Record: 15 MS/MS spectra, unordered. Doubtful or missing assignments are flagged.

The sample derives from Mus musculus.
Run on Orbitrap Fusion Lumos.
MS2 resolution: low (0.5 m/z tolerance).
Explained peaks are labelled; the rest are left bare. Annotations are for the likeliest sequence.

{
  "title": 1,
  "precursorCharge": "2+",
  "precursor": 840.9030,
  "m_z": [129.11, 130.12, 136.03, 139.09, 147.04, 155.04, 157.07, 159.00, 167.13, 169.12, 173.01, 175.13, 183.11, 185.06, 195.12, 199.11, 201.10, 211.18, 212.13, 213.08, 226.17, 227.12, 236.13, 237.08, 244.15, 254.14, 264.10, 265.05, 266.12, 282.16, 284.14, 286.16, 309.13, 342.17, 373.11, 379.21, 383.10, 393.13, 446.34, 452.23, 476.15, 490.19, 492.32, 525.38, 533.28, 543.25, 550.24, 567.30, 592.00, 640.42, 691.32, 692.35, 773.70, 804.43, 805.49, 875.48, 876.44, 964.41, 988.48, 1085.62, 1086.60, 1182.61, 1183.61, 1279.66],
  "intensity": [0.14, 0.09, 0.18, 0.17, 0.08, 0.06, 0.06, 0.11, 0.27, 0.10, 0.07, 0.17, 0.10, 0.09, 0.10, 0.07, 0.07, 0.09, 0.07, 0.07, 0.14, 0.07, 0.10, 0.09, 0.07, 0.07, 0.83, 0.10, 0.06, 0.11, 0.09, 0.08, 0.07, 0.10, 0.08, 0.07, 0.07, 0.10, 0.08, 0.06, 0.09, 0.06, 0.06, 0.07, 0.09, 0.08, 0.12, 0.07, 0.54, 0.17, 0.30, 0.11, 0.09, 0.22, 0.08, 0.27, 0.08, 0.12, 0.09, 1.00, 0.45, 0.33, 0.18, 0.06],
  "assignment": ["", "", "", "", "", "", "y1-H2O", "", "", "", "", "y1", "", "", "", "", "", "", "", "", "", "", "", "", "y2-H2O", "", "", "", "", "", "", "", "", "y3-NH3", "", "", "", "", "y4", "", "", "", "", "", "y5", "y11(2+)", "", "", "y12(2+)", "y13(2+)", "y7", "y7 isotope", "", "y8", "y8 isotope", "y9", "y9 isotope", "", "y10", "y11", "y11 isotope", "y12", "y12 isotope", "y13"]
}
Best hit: FSS[Phospho]PPPLAIGTSSPSR (confidence 65%); or FS[Phospho]SPPPLAIGTSSPSR (confidence 35%)

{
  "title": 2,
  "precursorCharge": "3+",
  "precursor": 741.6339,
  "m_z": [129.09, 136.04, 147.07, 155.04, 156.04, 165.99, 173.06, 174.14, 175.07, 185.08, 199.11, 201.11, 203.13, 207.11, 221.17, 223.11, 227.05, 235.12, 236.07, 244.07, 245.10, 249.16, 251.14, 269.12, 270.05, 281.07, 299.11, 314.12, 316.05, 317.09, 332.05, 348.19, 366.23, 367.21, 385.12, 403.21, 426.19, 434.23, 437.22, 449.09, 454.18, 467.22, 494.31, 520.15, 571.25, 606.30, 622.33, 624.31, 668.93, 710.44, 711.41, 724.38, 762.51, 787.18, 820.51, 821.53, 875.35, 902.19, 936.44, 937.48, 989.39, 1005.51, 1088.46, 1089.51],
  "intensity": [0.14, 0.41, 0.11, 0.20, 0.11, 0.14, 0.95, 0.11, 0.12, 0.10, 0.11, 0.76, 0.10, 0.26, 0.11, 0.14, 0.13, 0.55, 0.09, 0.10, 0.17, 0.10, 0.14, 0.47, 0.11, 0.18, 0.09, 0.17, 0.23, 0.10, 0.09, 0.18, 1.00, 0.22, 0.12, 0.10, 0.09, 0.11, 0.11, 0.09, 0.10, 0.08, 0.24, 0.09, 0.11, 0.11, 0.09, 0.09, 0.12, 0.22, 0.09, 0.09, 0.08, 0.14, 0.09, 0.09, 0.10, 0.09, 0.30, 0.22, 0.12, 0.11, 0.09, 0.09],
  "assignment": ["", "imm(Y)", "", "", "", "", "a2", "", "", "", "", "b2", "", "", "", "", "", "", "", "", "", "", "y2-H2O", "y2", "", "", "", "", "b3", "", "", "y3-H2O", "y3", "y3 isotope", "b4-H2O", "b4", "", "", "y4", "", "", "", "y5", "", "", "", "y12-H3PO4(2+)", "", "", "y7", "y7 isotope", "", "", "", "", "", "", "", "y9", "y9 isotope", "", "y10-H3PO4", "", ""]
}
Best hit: AEDSYTSQHTS[Phospho]PESEGAPHL (confidence 85%); or AEDSYTSQHT[Phospho]SPESEGAPHL (confidence 10%)
Modifications: phosphorylation on S11
Monoisotopic mass: 2221.8801 Da
Share of listed intensity explained: 52%
Cleavages seen: 9 of 19

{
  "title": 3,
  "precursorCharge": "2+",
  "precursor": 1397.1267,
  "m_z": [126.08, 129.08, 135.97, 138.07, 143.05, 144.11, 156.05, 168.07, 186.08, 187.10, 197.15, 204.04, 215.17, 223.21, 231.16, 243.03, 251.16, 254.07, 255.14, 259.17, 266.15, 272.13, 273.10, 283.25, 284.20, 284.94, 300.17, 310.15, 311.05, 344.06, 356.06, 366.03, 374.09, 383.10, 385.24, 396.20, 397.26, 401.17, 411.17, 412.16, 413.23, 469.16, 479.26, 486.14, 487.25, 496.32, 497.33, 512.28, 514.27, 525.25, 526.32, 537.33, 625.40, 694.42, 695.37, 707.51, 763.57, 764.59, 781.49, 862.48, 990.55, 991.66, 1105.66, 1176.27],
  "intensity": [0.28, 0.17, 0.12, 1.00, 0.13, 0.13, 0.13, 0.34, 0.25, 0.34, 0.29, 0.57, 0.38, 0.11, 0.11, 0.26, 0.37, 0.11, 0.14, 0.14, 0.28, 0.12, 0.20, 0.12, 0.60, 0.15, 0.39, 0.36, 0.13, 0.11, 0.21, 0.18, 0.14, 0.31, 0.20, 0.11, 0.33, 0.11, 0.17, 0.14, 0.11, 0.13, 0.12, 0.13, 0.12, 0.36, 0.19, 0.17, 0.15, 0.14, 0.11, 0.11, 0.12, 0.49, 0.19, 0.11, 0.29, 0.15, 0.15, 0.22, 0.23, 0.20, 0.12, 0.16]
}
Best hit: unidentified

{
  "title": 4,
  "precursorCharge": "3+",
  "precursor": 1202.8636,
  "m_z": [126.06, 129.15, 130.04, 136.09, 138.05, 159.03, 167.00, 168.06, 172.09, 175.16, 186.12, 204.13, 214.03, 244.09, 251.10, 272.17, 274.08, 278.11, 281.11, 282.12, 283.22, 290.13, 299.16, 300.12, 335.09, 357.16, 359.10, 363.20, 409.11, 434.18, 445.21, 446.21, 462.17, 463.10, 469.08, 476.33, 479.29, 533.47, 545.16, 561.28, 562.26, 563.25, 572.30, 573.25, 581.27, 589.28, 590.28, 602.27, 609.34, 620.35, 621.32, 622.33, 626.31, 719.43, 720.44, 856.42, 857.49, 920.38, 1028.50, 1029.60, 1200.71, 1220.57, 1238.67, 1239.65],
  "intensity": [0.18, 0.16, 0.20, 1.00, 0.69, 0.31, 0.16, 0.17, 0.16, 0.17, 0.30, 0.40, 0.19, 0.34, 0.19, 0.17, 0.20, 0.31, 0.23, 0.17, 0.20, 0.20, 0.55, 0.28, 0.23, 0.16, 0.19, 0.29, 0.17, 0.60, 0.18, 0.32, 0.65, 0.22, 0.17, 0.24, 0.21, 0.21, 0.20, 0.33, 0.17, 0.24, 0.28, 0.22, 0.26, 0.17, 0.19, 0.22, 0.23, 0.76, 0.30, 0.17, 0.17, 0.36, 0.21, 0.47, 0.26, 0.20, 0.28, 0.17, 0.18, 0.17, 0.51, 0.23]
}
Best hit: unidentified

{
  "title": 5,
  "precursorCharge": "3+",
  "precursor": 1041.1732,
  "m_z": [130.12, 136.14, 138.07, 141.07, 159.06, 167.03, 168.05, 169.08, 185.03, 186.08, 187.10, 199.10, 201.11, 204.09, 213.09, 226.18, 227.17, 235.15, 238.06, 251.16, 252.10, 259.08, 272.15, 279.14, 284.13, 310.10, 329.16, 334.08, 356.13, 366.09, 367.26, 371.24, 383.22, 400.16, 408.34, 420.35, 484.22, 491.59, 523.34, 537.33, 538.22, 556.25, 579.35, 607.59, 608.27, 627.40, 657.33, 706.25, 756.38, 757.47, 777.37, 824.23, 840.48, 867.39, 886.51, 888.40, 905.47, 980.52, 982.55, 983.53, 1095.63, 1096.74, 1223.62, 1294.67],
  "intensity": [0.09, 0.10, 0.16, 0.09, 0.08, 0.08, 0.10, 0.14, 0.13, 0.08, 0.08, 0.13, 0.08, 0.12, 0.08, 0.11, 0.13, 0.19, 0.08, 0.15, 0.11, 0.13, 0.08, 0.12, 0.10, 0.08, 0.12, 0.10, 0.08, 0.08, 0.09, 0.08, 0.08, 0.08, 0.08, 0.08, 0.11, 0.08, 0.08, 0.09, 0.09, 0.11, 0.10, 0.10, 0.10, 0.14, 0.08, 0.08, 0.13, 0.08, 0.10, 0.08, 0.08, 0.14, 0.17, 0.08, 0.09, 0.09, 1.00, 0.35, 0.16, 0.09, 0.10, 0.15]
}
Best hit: none found

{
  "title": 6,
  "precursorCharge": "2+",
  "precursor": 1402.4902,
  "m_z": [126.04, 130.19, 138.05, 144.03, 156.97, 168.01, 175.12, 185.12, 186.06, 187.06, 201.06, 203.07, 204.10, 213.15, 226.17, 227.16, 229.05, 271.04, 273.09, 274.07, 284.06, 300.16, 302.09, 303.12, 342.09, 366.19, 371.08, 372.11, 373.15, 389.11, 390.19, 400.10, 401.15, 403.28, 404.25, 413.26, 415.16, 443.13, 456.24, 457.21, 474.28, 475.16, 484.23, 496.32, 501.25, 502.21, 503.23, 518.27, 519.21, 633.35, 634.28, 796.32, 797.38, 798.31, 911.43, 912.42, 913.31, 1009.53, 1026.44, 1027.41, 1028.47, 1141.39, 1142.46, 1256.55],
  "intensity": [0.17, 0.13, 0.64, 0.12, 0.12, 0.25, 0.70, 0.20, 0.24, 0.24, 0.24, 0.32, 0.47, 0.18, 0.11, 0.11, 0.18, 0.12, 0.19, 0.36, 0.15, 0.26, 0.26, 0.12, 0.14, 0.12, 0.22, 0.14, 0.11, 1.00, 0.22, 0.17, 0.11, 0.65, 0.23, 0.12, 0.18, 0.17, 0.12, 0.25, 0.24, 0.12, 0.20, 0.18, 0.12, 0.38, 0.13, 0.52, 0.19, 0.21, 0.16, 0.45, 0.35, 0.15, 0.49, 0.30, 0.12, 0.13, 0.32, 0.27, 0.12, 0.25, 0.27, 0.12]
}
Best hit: unidentified

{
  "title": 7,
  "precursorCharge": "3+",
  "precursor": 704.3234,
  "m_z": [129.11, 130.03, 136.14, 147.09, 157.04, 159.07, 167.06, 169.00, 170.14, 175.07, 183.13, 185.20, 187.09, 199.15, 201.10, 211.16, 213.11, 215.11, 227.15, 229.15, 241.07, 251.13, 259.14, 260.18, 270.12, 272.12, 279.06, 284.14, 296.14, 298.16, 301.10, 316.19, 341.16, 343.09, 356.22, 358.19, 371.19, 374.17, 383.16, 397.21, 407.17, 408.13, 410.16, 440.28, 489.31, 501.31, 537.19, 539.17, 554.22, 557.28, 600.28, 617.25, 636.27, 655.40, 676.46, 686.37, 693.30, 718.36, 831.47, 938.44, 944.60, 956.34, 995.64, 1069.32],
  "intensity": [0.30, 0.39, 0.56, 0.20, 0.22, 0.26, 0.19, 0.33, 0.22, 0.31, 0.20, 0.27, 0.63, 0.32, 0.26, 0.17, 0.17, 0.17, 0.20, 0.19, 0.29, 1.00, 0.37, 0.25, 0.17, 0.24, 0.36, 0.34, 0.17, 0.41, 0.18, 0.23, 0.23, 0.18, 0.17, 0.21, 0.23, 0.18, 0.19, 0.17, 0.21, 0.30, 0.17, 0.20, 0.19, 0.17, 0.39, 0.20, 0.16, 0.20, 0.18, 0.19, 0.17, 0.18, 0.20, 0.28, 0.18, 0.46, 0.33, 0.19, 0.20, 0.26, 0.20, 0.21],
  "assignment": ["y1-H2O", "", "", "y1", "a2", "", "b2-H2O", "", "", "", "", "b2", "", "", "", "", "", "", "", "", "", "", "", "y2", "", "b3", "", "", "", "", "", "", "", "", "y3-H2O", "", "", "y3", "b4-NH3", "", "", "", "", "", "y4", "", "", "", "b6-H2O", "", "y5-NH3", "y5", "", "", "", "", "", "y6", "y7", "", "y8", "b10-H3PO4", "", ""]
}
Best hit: SPSQGDEDS[Phospho]ALILTQDNLK (confidence 60%); or S[Phospho]PSQGDEDSALILTQDNLK (confidence 30%); or SPS[Phospho]QGDEDSALILTQDNLK (confidence 10%)

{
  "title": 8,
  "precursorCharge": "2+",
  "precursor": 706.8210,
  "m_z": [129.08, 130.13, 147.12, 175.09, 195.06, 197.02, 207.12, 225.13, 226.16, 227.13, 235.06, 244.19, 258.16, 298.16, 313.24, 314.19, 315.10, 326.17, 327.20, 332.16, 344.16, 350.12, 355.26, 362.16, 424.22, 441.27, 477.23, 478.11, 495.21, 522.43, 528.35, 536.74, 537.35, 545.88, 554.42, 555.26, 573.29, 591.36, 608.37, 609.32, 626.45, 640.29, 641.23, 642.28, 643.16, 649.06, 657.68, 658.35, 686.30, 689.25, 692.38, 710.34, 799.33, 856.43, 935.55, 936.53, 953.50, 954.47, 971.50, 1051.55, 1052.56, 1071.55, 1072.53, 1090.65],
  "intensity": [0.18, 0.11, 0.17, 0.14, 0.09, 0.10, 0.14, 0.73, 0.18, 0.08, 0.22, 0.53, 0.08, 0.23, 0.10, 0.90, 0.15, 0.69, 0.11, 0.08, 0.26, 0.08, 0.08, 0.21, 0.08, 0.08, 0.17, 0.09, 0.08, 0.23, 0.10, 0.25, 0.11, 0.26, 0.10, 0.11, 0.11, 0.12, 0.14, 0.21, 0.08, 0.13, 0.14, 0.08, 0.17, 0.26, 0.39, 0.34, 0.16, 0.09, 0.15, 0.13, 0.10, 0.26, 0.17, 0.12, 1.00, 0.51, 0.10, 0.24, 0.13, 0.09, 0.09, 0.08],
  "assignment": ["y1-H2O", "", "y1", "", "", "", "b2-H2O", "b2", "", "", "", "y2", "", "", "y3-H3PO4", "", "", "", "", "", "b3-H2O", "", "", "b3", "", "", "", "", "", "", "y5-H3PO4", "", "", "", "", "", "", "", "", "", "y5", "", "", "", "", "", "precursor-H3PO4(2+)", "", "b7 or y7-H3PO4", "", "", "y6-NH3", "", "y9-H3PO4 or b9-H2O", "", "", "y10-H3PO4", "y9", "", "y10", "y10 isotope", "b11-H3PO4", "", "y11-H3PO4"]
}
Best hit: HSHPGLGTSQS[Phospho]PK (confidence 70%); or HSHPGLGT[Phospho]SQSPK (confidence 15%); or HSHPGLGTS[Phospho]QSPK (confidence 10%)

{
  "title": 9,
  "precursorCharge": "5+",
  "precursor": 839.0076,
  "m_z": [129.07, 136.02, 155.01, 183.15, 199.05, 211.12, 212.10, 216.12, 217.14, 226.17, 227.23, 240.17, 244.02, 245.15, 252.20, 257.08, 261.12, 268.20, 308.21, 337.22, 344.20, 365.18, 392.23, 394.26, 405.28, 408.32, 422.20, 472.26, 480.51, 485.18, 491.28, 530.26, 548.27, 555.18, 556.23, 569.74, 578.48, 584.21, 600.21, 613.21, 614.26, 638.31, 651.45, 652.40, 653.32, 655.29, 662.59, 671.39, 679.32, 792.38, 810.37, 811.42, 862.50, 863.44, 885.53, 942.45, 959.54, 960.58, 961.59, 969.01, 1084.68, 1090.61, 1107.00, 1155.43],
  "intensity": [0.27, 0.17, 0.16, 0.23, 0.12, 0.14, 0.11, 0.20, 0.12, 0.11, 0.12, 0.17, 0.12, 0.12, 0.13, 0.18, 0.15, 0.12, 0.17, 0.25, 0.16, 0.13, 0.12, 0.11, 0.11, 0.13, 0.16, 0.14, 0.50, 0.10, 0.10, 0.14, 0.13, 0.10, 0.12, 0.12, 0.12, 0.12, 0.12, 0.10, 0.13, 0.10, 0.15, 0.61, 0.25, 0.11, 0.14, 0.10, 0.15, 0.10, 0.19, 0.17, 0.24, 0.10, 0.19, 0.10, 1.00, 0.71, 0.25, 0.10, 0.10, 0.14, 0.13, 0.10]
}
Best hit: unknown

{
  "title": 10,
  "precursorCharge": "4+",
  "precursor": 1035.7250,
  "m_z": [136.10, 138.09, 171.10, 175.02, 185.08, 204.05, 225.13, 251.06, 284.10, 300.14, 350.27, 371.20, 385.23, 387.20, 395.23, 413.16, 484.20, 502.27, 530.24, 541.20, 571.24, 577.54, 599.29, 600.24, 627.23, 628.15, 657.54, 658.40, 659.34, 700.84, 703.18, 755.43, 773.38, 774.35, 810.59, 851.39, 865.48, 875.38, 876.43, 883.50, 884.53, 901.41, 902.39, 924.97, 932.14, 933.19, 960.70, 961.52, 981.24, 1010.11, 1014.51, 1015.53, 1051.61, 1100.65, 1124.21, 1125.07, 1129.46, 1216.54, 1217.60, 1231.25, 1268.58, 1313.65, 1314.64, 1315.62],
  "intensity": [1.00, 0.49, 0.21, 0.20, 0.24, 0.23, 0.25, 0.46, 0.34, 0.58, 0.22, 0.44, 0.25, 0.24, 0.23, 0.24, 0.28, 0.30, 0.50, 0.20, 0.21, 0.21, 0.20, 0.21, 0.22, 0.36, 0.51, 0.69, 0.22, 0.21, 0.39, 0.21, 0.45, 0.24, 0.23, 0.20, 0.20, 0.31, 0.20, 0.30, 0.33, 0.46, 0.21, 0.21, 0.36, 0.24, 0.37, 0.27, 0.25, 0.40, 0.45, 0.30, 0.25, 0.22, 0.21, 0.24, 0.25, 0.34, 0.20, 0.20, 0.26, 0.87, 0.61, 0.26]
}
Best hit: unknown

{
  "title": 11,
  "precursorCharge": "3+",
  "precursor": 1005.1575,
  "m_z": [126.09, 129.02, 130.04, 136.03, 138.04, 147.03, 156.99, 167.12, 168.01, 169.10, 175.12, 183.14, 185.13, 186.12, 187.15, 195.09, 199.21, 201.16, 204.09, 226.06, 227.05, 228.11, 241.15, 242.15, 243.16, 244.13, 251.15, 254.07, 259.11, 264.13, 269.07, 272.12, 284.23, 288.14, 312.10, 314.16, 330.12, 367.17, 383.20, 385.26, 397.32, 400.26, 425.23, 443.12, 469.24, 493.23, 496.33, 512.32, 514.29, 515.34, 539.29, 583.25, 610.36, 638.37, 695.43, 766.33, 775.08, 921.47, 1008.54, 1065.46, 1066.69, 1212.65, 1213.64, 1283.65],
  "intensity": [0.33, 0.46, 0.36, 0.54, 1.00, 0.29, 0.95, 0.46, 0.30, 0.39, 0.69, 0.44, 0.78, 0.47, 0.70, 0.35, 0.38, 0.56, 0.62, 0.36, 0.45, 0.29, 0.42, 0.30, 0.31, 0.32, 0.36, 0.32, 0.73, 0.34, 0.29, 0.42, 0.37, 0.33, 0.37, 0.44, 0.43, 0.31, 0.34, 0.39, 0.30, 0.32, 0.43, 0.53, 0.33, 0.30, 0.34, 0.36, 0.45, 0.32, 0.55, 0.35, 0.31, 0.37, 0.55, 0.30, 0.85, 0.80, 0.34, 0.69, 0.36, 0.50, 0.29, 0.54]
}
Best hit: unidentified

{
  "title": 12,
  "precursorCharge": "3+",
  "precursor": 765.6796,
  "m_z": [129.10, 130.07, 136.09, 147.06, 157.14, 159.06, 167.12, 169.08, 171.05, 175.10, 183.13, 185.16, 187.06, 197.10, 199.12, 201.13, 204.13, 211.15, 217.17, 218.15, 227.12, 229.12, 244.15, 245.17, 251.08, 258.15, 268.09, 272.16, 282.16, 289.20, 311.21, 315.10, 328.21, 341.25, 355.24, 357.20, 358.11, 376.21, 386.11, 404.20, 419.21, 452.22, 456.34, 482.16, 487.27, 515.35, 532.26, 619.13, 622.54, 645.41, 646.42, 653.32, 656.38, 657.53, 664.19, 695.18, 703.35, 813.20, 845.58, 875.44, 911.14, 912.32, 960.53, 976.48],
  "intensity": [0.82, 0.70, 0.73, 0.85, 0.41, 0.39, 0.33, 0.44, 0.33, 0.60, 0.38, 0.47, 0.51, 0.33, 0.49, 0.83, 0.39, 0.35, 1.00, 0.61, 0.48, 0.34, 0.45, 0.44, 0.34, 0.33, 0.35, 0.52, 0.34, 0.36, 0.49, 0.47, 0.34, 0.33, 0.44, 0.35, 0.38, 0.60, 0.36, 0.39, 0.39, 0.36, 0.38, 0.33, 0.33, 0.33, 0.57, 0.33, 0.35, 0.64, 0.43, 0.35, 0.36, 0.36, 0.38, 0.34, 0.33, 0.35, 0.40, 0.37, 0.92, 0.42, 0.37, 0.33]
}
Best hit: unidentified

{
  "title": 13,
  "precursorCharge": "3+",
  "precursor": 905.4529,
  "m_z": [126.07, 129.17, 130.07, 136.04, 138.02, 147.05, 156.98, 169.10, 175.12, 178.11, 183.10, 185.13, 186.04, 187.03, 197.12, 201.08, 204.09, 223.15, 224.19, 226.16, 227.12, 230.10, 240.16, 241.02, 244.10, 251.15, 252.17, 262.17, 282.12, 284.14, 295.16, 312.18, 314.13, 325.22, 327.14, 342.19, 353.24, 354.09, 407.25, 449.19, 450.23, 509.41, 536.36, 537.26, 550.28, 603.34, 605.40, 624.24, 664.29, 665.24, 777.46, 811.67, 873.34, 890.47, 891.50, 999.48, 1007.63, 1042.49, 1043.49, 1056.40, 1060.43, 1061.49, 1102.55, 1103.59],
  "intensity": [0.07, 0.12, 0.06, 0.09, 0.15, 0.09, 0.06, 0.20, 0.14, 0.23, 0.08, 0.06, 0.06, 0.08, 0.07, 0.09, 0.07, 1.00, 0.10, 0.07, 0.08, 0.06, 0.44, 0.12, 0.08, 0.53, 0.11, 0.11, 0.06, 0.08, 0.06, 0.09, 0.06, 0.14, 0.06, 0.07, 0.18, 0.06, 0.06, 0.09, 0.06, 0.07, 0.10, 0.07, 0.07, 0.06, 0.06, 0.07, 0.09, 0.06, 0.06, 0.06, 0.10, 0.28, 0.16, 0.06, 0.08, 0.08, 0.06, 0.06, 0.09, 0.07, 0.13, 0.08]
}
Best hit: no peptide assigned

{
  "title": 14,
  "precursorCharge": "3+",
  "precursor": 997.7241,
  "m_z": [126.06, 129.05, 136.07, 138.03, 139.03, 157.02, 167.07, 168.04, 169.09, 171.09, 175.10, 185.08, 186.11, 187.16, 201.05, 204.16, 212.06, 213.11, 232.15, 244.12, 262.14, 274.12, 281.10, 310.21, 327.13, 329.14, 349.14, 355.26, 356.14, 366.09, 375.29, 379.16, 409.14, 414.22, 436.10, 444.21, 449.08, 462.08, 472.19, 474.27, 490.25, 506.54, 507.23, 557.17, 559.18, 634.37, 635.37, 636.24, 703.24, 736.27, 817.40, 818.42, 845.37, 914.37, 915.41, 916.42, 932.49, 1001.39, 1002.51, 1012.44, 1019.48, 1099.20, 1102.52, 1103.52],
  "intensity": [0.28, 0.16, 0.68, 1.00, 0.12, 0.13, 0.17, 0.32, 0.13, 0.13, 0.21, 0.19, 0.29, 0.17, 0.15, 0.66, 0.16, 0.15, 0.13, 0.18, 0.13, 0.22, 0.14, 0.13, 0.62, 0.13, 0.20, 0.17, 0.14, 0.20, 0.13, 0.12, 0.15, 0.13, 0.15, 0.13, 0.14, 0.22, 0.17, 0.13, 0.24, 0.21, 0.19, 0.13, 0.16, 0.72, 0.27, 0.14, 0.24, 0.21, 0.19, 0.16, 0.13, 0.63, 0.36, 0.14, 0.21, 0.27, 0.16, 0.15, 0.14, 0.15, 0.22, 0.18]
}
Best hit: unassigned

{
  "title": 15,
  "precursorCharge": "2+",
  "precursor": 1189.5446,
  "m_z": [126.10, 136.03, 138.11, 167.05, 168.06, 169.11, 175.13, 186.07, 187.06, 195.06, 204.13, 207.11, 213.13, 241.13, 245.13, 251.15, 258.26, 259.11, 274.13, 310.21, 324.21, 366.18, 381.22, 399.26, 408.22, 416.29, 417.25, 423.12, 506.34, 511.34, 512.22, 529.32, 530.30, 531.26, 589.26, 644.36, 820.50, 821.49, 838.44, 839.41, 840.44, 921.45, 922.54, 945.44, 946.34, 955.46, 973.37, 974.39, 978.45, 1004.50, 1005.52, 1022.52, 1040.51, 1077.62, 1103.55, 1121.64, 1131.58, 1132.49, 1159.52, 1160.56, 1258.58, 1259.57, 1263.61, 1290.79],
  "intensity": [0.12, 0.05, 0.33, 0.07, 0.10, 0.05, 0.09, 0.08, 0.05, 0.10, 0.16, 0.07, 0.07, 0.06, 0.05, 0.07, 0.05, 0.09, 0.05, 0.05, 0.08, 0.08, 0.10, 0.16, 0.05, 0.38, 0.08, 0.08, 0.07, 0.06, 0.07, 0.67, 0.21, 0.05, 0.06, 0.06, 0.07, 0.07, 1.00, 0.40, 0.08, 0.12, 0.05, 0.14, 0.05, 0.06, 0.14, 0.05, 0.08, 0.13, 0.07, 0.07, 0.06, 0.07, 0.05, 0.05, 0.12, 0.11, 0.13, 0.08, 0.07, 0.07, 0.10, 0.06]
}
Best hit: unknown